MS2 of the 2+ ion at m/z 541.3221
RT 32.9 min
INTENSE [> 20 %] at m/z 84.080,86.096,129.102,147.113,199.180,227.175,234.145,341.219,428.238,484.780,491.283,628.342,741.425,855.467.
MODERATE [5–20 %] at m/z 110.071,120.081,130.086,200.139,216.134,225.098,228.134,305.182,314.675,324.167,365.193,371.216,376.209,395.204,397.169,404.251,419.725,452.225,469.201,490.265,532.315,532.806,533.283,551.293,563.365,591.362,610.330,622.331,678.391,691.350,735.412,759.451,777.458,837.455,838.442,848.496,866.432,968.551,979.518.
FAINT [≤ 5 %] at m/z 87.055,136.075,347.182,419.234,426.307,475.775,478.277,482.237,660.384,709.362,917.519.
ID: LLNLHSVASK
Posterior probability: 0.99
PTMs: none; Formula: C48H84N14O14; Calculated mass: 1080.6291 Da; Bond coverage: 9 of 9; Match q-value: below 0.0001; Observed mass: 1080.630 Da; Residues whose order the peaks leave open: none
Peak identities:
84.080  Imm-K-NH3
86.096  Imm-L/I
87.055  Imm-N
110.071  Imm-H
129.102  y1-H2O
130.086  y1-NH3
147.113  y1
199.180  a2
200.139  internal LN-CO
216.134  y2-H2O
225.098  internal HS
227.175  b2
228.134  internal LN
234.145  y2
305.182  y3
314.675  y6^2
324.167  internal HSV
341.219  b3
365.193  internal NLH
371.216  y7^2
395.204  internal HSVA
404.251  y4
419.234  y8-H2O^2
419.725  y8-NH3^2
428.238  y8^2
452.225  internal NLHS
475.775  y9-H2O^2
478.277  internal LNLH
484.780  y9^2
491.283  y5
532.315  prec-H2O^2
532.806  prec-NH3^2
563.365  a5
591.362  b5
610.330  y6-H2O
628.342  y6
660.384  b6-H2O
678.391  b6
741.425  y7
759.451  b7-H2O
777.458  b7
837.455  y8-H2O
838.442  y8-NH3
848.496  b8
855.467  y8
917.519  b9-H2O
968.551  y9

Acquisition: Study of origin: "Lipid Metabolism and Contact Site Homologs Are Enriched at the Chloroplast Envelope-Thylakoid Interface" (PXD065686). Organism(s): Lathyrus oleraceus. Experimental condition: material: chloroplast membrane fraction; extract: sucrose gradient membrane fraction, in-gel tryptic digest. Proteolysis: trypsin. The peptides were measured on Orbitrap Eclipse.